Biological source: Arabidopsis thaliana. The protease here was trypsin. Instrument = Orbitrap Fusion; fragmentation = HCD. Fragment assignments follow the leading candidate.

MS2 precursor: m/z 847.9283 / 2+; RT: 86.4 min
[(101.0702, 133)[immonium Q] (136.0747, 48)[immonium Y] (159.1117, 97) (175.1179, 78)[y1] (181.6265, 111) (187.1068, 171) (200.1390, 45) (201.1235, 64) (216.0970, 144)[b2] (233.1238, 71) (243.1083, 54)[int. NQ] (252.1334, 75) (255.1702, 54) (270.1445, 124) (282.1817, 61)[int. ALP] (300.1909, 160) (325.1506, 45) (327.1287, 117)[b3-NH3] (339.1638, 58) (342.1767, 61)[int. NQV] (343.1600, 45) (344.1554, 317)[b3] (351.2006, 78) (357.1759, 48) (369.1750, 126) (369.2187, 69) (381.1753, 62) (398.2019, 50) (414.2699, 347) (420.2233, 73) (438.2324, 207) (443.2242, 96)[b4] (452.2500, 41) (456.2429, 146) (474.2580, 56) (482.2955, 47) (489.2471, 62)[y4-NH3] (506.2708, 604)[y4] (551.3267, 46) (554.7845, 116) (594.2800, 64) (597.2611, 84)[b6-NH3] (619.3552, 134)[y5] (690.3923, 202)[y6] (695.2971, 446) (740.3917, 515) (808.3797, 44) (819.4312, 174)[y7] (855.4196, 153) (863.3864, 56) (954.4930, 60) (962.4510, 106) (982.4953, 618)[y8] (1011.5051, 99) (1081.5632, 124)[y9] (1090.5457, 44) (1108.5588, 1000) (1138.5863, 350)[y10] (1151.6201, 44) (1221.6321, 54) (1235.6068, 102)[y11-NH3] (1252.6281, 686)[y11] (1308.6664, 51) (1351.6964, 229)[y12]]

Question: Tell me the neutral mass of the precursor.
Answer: 1693.842 Da, found by subtracting 1.00728 from the m/z and multiplying the difference by 2.

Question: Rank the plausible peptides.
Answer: TNQVNGVYEALPSFR 99%